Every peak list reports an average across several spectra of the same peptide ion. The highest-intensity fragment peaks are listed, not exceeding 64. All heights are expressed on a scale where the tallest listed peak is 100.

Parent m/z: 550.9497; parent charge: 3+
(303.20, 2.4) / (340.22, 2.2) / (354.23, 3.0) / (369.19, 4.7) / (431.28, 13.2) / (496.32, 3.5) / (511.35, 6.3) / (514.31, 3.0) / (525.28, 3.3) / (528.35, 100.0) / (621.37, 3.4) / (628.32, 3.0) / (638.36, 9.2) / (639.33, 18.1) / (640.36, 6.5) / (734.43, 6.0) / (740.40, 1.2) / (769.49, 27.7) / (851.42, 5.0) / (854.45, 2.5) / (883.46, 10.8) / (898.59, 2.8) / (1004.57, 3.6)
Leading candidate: GHFTVNPEIQPGAQR
Reliability: good
Theoretical neutral mass: 1649.8274 Da; Matched intensity: 68%; Cleavages seen: 5 of 14; Residues the ladder does not order: G1-P7, I9-Q10, G12-A13, Q14-R15
Annotated peaks:
y2	303.20
y4	431.28
y5-NH3	511.35
a5	514.31
y5	528.35
b6-H2O or y6-H2O	638.36
y7	769.49
y8	898.59

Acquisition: Sample origin: Escherichia coli. Fragmentation = HCD. MS2 resolution: low (0.5 m/z tolerance).